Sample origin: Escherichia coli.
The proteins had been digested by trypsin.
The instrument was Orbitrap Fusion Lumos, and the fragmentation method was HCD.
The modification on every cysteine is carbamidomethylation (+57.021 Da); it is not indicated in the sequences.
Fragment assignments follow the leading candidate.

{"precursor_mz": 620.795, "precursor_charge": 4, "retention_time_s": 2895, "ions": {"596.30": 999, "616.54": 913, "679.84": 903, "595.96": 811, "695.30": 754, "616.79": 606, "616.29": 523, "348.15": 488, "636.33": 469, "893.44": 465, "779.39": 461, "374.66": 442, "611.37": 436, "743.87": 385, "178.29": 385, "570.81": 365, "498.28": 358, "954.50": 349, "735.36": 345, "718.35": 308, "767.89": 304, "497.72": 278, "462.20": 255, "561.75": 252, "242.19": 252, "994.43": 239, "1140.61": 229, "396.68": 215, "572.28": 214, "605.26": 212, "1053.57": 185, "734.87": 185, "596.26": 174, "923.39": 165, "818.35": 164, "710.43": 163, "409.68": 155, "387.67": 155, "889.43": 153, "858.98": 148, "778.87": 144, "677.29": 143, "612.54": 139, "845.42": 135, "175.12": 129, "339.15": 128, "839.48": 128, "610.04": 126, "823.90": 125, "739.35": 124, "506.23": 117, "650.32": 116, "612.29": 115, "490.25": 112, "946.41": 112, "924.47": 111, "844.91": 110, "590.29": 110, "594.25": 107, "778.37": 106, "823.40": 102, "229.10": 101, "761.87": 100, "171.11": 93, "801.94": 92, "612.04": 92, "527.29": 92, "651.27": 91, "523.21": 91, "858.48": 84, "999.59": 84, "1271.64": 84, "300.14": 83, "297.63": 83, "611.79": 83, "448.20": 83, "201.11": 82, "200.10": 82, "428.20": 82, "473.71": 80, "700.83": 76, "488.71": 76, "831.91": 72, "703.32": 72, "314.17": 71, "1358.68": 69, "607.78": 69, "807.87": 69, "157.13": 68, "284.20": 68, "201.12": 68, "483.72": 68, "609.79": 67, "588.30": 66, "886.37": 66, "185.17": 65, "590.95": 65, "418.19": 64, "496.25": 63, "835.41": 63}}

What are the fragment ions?
175.12: y1 +R
498.28: y4 +SHV
611.37: y5 +L
710.43: y6 +V
839.48: y7 +E
954.50: y8 +D
1053.57: y9 +V
527.29: y9^2
1140.61: y10 +S
570.81: y10^2
1271.64: y11 +M
636.33: y11^2
1358.68: y12 +S
679.84: y12^2
743.87: y13^2 +Q
496.25: y13^3
779.39: y14^2 +A
844.91: y15^2 +M
893.44: y16^2 +P
595.96: y16^3
523.21: b4
594.25: b5 +A
297.63: b5^2
695.30: b6 +T
348.15: b6^2
396.68: b7^2 +P
923.39: b8 +M
462.20: b8^2
994.43: b9 +A
497.72: b9^2
561.75: b10^2 +Q
605.26: b11^2 +S
734.87: y13-H2O^2
735.36: y13-NH3^2
677.29: b6-H2O
339.15: b6-H2O^2
387.67: b7-H2O^2
488.71: b9-H2O^2
596.26: b11-H2O^2
616.29: parent-H2O^4
616.54: parent-NH3^4
200.10: int AQ
201.11: int PM-CO
201.12: int LS
229.10: int PM
300.14: int PMA
428.20: int PMAQ
596.30: y16^3 M+1
616.79: parent-NH3^4 M+1
845.42: y15^2 M+1

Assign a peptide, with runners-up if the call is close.
CPQHATPMAQSMSVDEVLSHVR [near certain, 99%]

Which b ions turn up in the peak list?
b4, b5, b6, b7, b8, b9, b10 and b11.

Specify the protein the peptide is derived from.
Putative glycyl-radical enzyme activating enzyme YjjW (yjjW, P39409), residues 86 to 107.

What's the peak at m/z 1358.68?
m/z 1358.68 is y12: the last 12 residues (SMSVDEVLSHVR), charge 1+.

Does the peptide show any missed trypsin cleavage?
No missed cleavages.